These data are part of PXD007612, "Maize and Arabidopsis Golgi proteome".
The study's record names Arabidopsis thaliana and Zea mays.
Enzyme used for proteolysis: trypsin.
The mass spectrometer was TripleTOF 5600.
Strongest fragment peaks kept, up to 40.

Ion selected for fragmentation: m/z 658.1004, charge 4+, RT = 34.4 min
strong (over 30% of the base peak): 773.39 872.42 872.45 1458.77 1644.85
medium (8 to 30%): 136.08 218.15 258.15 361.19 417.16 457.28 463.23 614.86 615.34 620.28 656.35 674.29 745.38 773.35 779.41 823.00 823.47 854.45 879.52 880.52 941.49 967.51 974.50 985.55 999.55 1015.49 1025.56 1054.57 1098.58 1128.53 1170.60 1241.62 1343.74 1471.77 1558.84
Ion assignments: 218.15 y2; 417.16 b4; 457.28 y5-18; 614.86 y13^2; 674.29 b6; 773.35 b7; 779.41 y16^2; 854.45 b8-18; 872.42 b8; 941.49 b18^2; 967.51 b9-18; 985.55 b9; 1054.57 b10-18; 1098.58 y22-17^2; 1343.74 y14; 1458.77 y15; 1644.85 y17
Best candidate: TGEEKEVVISVDDGIRPGTTASGLAK, 0.90
Mods: none | Molecular formula: C111H189N31O42 | Matched intensity: 51% | Cleavages seen: 11 of 25